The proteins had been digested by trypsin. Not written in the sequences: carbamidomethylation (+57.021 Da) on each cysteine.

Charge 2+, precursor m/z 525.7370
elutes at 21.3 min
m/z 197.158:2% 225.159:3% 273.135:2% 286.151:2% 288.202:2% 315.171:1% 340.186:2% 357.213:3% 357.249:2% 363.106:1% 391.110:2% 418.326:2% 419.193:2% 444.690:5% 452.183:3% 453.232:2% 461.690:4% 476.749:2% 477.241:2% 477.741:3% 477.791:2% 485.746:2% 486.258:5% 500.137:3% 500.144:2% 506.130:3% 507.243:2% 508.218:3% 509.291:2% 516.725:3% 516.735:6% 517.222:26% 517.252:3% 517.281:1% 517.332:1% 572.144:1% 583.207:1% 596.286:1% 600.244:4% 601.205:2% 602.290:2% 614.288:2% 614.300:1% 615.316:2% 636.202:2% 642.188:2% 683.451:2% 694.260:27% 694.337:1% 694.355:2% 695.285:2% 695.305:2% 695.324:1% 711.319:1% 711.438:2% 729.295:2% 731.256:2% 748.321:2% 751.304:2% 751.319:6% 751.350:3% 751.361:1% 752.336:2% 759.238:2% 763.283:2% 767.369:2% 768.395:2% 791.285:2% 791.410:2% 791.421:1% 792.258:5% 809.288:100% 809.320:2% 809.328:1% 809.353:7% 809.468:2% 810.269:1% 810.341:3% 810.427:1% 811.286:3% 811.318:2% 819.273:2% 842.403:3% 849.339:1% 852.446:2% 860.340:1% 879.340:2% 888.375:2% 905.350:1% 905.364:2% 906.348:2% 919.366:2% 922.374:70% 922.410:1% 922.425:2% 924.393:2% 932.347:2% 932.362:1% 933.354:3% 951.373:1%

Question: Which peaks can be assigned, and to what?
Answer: y_5 (809.29) | y_6 (922.37) | y_4 (694.26) | precursor-NH3++ (517.22) | precursor-H2O++ (516.74) | y_5-NH3 (792.26) | b_4 (600.24) | y_6++ (461.69) | b_3 (357.21) | b_2-NH3 (225.16) | int(DY(ph)F) (506.13) | y_5-H2O (791.29) | precursor-H3PO4++ (476.75) | y_2-H2O (286.15) | b_3-NH3 (340.19) | b_5-H2O (729.30) | y_6-NH3 (905.35)

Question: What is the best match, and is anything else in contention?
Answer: KIDY(ph)FER (probable, 95%)

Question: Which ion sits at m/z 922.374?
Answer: Ion y_6 is the peak at m/z 922.374: the last 6 residues (IDYFER), charge 1+.

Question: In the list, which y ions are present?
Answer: y4, y5 and y6.